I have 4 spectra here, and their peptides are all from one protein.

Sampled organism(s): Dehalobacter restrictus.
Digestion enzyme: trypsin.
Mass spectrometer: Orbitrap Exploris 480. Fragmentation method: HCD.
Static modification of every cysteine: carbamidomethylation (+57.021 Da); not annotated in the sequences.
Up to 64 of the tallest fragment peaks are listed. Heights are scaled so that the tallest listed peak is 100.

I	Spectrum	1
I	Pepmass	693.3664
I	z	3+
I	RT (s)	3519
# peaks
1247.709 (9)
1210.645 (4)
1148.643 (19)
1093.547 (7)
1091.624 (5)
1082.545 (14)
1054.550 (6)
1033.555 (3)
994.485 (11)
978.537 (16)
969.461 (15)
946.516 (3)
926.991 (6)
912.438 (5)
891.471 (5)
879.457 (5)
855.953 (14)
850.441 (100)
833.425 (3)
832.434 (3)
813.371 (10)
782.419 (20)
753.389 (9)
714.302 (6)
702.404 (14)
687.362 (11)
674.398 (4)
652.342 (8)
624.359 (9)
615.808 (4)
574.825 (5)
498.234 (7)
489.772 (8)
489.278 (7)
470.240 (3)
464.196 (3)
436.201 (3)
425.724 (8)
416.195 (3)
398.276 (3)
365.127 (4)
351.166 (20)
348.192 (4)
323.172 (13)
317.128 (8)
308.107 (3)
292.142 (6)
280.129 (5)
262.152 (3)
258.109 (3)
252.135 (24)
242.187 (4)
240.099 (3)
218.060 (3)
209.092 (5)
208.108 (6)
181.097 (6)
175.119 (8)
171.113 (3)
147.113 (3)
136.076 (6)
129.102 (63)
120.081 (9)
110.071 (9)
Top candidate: QPAAFCGVVGLKPTYGAVSR
Probability correct: 0.99
Close rivals: none
Marked peaks: 120.081 -> Imm-F; 136.076 -> Imm-Y; 171.113 -> internal-GL; 175.119 -> y1; 208.108 -> b2-H2O; 209.092 -> b2-NH3; 218.060 -> internal-CG; 242.187 -> internal-LK; 262.152 -> y2; 280.129 -> b3-NH3; 308.107 -> internal-FC; 317.128 -> internal-CGV; 351.166 -> b4-NH3; 365.127 -> internal-FCG; 398.276 -> internal-VGLK; 416.195 -> internal-CGVV; 425.724 -> y8++; 464.196 -> internal-FCGV; 489.278 -> y5; 489.772 -> y9++; 498.234 -> b5-NH3; 574.825 -> y11++; 624.359 -> y12++; 652.342 -> y6; 687.362 -> precursor-H2O+++; 702.404 -> y14++; 714.302 -> b7-H2O; 753.389 -> y7; 782.419 -> y15++; 813.371 -> b8-H2O; 832.434 -> y8-H2O; 850.441 -> y8; 855.953 -> y16++; 891.471 -> y17++; 912.438 -> b9-H2O; 926.991 -> y18++; 969.461 -> b10-H2O; 978.537 -> y9; 1082.545 -> b11-H2O; 1091.624 -> y10; 1148.643 -> y11; 1210.645 -> b12-H2O; 1247.709 -> y12

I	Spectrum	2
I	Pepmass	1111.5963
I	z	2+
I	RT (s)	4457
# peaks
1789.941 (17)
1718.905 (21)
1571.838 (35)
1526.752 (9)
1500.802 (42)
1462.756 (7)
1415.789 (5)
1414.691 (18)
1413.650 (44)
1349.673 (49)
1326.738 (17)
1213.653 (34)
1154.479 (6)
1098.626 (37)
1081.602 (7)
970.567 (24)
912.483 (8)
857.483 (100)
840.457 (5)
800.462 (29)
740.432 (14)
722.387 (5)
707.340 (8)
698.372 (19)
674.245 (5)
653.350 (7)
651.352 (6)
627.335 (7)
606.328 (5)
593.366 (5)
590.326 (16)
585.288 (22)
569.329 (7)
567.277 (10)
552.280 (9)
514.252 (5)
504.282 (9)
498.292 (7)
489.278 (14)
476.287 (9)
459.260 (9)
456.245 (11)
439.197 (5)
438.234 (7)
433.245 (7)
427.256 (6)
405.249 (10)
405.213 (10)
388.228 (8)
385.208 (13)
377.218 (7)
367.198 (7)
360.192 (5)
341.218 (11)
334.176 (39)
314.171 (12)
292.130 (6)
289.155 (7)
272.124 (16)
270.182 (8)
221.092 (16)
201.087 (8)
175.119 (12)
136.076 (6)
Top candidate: YGLVAFASSLDQIGPLTTNVR
Probability correct: 0.99
Close rivals: none
Marked peaks: 136.076 -> Imm-Y; 175.119 -> y1; 221.092 -> b2; 270.182 -> internal-GLV; 334.176 -> b3; 341.218 -> internal-GLVA; 388.228 -> y3; 405.249 -> a4; 433.245 -> b4; 476.287 -> a5; 489.278 -> y4; 504.282 -> b5; 590.326 -> y5; 651.352 -> b6; 722.387 -> b7; 800.462 -> y7; 840.457 -> y8-NH3; 857.483 -> y8; 970.567 -> y9; 1081.602 -> y10-NH3; 1098.626 -> y10; 1213.653 -> y11; 1326.738 -> y12; 1500.802 -> y14; 1571.838 -> y15; 1718.905 -> y16; 1789.941 -> y17
Likely interfering peptide: EAALAELLPM[Oxidation]QEGDFYGILK, charge 2, m/z 1112.56; its peaks: 201.087 -> b2; 272.124 -> b3; 385.208 -> b4; 456.245 -> b5; 585.288 -> b6; 593.366 -> y5; 698.372 -> b7; 740.432 -> y6; 912.483 -> y8; 1526.752 -> y13

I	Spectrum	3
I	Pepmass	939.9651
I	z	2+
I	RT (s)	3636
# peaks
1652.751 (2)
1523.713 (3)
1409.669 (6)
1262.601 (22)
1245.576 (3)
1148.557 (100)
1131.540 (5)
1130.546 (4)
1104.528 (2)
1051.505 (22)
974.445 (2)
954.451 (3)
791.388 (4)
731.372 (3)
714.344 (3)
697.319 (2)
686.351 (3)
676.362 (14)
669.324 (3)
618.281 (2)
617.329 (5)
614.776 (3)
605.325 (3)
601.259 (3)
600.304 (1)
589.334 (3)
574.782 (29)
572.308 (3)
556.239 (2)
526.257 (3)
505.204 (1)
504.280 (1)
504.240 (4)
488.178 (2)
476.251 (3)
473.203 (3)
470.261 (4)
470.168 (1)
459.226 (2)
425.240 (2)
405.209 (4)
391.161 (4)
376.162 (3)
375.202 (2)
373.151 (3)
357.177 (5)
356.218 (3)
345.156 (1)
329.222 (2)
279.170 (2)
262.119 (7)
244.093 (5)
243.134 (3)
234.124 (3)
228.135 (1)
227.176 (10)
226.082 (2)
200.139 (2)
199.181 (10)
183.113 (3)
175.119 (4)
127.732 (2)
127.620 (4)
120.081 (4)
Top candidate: ILENFNPPYDATVTER
Probability correct: 0.99
Close rivals: none
Marked peaks: 120.081 -> Imm-F; 175.119 -> y1; 199.181 -> a2; 226.082 -> internal-EN-H2O; 227.176 -> b2; 234.124 -> internal-NF-CO; 243.134 -> internal-LE; 244.093 -> internal-EN; 262.119 -> internal-NF; 356.218 -> b3; 357.177 -> internal-LEN; 373.151 -> internal-ENF-H2O; 376.162 -> internal-NFN; 391.161 -> internal-ENF; 405.209 -> y3; 470.261 -> b4; 473.203 -> internal-PPYD; 504.280 -> y4; 505.204 -> internal-ENFN; 526.257 -> y9++; 574.782 -> y10++; 589.334 -> a5; 600.304 -> b5-NH3; 605.325 -> y5; 617.329 -> b5; 676.362 -> y6; 714.344 -> b6-NH3; 731.372 -> b6; 791.388 -> y7; 954.451 -> y8; 1051.505 -> y9; 1130.546 -> y10-H2O; 1131.540 -> y10-NH3; 1148.557 -> y10; 1245.576 -> y11-NH3; 1262.601 -> y11; 1409.669 -> y12; 1523.713 -> y13; 1652.751 -> y14

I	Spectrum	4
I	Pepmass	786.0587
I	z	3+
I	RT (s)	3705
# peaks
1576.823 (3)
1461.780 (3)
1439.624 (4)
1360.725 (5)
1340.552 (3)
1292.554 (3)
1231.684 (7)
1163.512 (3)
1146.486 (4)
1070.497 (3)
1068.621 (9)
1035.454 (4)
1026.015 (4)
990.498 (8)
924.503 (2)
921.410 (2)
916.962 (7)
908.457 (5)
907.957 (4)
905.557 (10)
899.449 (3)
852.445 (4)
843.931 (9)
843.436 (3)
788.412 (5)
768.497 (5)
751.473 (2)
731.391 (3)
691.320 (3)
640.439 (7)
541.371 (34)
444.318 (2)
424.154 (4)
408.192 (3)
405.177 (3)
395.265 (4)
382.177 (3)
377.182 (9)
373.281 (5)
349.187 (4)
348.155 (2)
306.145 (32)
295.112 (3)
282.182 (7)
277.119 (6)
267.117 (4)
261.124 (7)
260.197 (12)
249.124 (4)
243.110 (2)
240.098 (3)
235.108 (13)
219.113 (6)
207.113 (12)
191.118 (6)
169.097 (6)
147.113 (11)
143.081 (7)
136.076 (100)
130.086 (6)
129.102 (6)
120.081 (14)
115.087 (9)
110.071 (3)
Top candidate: AAYAFEQNTEYYHQVPALLK
Probability correct: 0.99
Close rivals: none
Marked peaks: 110.071 -> Imm-H; 115.087 -> a2; 120.081 -> Imm-F; 129.102 -> y1-H2O; 130.086 -> y1-NH3; 136.076 -> Imm-Y; 143.081 -> b2; 147.113 -> y1; 169.097 -> internal-PA; 191.118 -> internal-AF-CO; 207.113 -> internal-AY-CO; 219.113 -> internal-AF; 235.108 -> internal-AY; 243.110 -> internal-QN; 249.124 -> internal-FE-CO; 260.197 -> y2; 277.119 -> internal-FE; 282.182 -> internal-PAL; 306.145 -> b3; 348.155 -> internal-AFE; 349.187 -> a4; 373.281 -> y3; 377.182 -> b4; 382.177 -> internal-YAF; 395.265 -> internal-PALL; 405.177 -> internal-FEQ; 444.318 -> y4; 541.371 -> y5; 640.439 -> y6; 731.391 -> y12++; 751.473 -> y7-NH3; 768.497 -> y7; 788.412 -> y13++; 843.436 -> y14-H2O++; 843.931 -> y14-NH3++; 852.445 -> y14++; 905.557 -> y8; 907.957 -> y15-H2O++; 908.457 -> y15-NH3++; 916.962 -> y15++; 990.498 -> y16++; 1026.015 -> y17++; 1068.621 -> y9; 1231.684 -> y10; 1360.725 -> y11; 1461.780 -> y12

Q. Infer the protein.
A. Glutamyl-tRNA(Gln) amidotransferase subunit A (gatA, A0A857DIK4).

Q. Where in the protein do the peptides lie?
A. ILENFNPPYDATVTER (94-109), QPAAFCGVVGLKPTYGAVSR (180-199), YGLVAFASSLDQIGPLTTNVR (200-220), AAYAFEQNTEYYHQVPALLK (465-484).

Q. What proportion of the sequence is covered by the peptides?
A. 16%, that is 77 of 487 residues.